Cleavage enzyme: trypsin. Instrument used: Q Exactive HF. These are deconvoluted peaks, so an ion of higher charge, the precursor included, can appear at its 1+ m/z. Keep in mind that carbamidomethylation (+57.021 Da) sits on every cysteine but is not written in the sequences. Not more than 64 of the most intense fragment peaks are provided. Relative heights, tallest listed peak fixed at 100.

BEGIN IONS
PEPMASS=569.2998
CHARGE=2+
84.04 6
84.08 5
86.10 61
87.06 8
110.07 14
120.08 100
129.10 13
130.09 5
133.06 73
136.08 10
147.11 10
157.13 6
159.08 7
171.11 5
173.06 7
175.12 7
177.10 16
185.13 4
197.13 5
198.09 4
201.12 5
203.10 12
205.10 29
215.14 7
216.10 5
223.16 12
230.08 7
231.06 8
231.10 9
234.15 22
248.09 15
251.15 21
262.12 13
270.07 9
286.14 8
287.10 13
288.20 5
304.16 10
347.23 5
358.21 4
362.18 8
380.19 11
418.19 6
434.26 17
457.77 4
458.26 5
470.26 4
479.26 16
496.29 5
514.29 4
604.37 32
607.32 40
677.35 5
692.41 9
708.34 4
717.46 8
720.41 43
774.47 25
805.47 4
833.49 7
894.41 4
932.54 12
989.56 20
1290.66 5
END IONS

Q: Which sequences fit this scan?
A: HIEVQLLGDN
Probability correct: 0.99

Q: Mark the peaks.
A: y1 +N 133.06; y2 +D 248.09; y4 +LG 418.19; b2 +HI 251.15; b3 +E 380.19; b4 +V 479.26; b5 +Q 607.32; b5^2 304.16; b6 +L 720.41; b7 +L 833.49; y2-H2O 230.08; y2-NH3 231.06; y3-H2O 287.10; b3-H2O 362.18; a2 223.16; a6 692.41; int(LG) 171.11; int(GD) 173.06; int(LGD) 286.14; int(IEVQ) 470.26; imm E-H2O 84.04; imm L/I 86.10; imm N 87.06; imm H 110.07